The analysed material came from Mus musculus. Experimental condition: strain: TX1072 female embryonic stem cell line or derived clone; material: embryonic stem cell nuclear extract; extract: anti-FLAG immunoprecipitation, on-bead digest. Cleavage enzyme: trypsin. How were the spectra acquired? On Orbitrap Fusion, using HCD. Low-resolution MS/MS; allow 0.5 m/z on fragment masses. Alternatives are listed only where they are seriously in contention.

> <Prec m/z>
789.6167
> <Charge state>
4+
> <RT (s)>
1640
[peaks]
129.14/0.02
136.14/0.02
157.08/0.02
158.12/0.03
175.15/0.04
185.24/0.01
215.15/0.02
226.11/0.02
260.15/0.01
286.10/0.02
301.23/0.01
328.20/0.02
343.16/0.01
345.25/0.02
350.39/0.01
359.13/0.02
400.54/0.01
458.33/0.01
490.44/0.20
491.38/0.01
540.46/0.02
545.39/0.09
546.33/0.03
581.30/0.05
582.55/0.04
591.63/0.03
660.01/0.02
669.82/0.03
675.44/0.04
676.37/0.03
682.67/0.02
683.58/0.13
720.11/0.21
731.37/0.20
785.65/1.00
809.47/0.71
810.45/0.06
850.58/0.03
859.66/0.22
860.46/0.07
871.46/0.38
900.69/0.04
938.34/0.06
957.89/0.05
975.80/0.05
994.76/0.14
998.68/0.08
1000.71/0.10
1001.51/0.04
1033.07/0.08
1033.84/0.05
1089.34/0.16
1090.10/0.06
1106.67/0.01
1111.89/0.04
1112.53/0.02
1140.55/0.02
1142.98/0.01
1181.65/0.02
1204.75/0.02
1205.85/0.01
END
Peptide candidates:
- RETQTDSVSRYDSSSTSSSDRYDSLLGR - very strong
Elemental formula: C126H203N41O54
Protein: Protein phosphatase 1 regulatory subunit 12A (Ppp1r12a, Q9DBR7)
Location: 879-906
Taxon: Mus musculus
Order not fixed by the main ion series: E2-D6, S7-R10, Y11-D12, S13-S18, S19-D20, R21-D23, S24-G27
Fragment assignments: 136.14 [Imm-Y], 158.12 [y1-NH3], 175.15 [y1], 490.44 [y8 2+], 545.39 [y5], 546.33 [y5 13C], 720.11 [b12 2+], 731.37 [b6], 809.47 [y22 3+], 859.66 [y16 2+], 871.46 [b23 3+], 994.76 [b27 3+ or y27-H2O 3+], 998.68 [y18 2+], 1000.71 [y27 3+], 1089.34 [b20 2+], 1181.65 [y10]